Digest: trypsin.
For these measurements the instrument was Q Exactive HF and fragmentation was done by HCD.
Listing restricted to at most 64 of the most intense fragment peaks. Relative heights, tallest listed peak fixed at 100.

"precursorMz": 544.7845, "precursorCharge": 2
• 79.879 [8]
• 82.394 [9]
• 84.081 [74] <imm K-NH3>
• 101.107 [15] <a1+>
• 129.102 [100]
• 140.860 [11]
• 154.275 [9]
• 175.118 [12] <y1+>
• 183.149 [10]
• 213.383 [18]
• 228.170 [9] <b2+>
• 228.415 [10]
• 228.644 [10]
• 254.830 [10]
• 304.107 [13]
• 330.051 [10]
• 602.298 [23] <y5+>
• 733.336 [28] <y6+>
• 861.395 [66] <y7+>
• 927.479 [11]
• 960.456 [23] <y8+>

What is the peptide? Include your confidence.
KVQMGNQQR (secure, 99%)